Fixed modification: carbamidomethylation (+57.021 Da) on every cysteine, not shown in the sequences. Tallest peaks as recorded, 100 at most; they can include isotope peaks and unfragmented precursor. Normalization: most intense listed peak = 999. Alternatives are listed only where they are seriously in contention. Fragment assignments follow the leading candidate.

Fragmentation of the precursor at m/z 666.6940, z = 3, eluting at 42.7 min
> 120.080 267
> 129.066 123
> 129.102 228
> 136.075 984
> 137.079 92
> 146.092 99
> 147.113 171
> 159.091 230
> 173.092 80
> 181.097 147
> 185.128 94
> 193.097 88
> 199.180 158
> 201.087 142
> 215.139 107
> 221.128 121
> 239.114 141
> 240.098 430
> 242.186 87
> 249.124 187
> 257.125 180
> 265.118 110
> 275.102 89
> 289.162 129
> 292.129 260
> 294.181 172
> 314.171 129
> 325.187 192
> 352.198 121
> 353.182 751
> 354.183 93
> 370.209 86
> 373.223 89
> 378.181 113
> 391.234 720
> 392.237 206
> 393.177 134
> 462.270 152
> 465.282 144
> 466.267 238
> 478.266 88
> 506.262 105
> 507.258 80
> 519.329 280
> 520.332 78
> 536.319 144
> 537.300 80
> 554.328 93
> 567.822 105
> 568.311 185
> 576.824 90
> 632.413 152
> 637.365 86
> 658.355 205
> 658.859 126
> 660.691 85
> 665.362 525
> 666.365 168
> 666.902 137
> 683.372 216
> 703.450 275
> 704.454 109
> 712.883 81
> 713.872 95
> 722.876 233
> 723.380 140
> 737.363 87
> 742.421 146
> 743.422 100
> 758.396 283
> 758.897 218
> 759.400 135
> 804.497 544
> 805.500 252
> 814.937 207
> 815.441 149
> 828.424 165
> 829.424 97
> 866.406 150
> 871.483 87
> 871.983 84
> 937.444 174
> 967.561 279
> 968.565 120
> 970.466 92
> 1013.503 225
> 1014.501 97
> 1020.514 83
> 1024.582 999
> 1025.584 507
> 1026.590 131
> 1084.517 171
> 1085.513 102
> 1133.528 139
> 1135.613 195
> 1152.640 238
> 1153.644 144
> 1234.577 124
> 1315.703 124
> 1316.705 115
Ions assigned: y_9 = 1024.582, immonium Y = 136.075, b_3-NH3 = 353.182, y_3 = 391.234, y_7 = 804.497, y_9 iso1 = 1025.584, b_2-NH3 = 240.098, y_13^2 = 758.396, y_4 = 519.329, y_8 = 967.561, y_6 = 703.450, immonium F = 120.080, int YQ = 292.129, y_7 iso1 = 805.500, b_4-NH3 = 466.267, y_10 = 1152.640, y_12^2 = 722.876, y_1-H2O = 129.102, b_9-H2O = 1013.503, y_13^2 iso1 = 758.897, b_6 = 683.372, y_14^2 = 814.937, y_3 iso1 = 392.237, y_11^2 = 658.355, y_10-NH3 = 1135.613, y_10-NH3^2 = 568.311, b_2 = 257.125, y_2 = 294.181, y_1 = 147.113, b_7-H2O = 828.424, y_5 = 632.413, y_14^2 iso1 = 815.441, b_4-H2O = 465.282, b_5-H2O = 536.319, y_10 iso1 = 1153.644, int AE = 201.087, b_2-H2O = 239.114, y_12^2 iso1 = 723.380, y_13^2 iso2 = 759.400, int GYTA = 393.177, y_9 iso2 = 1026.590, int LAE = 314.171, y_11^2 iso1 = 658.859, y_11 = 1315.703, b_3-H2O = 352.198, y_8 iso1 = 968.565, y_11 iso1 = 1316.705, int YT = 265.118, y_6 iso1 = 704.454, y_10-H2O^2 = 567.822, b_7-H2O iso1 = 829.424, b_9-H2O iso1 = 1014.501, y_12-H2O^2 = 713.872, int LA = 185.128, b_5 = 554.328, b_3-NH3 iso1 = 354.183, immonium Y iso1 = 137.079, y_10^2 = 576.824, y_3-H2O = 373.223, int LK = 242.186, y_15^2 = 871.483, b_3 = 370.209, precursor-H2O^3 = 660.691, y_15^2 iso1 = 871.983, int TA = 173.092, b_5-NH3 = 537.300, y_4 iso1 = 520.332
Call: QQLLAEYQGYTALKPFK
Certainty: 0.99
Runners-up: n/a
Molecular formula: C94H144N22O26
Calculated monoisotopic mass: 1997.0622 Da
Matched intensity: 76%
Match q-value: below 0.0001
Order not shown by the fragments: none

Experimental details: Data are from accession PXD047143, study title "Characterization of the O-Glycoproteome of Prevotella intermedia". Origin (species): Prevotella intermedia ATCC 25611 = DSM 20706. Proteolytic enzyme: trypsin. Spectra from Orbitrap Fusion Lumos.